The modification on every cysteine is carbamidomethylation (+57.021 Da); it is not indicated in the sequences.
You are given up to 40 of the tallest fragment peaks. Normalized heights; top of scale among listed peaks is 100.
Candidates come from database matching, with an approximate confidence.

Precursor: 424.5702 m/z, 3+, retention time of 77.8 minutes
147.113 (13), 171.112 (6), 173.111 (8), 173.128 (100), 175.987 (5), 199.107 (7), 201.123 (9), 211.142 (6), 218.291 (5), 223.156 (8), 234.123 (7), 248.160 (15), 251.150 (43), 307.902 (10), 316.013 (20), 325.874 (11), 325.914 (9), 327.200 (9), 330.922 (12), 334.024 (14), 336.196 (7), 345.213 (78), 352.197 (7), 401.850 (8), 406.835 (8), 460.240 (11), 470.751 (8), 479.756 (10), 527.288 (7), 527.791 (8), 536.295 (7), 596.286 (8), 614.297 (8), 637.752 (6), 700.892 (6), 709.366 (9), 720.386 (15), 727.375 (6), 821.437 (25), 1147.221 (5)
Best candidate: SLLHTFLDPTK
Assignment confidence: 99%
Modified residues: none; Calculated mass: 1270.6921 Da; Mass error: -2.6 ppm; Explained intensity: 70%; Precursor neutral mass: 1270.689 Da; Stretches of unproven order: S1-L2, F6-L7
Interpreted peaks: 147.113 y1, 171.112 PT-CO internal, 173.111 y3(2+), 173.128 a2, 199.107 PT internal, 201.123 b2, 223.156 LH-CO internal, 248.160 y2, 251.150 LH internal, 327.200 y3-H2O, 345.213 y3, 352.197 LHT internal, 460.240 y4, 470.751 y8-H2O(2+), 479.756 y8(2+), 527.288 y9-H2O(2+), 527.791 y9-H2O(2+) 13C, 536.295 y9(2+), 720.386 y6, 821.437 y7

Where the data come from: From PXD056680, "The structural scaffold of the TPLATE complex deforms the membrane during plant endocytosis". Species sampled: Arabidopsis thaliana. The protein sample was treated with trypsin for digestion.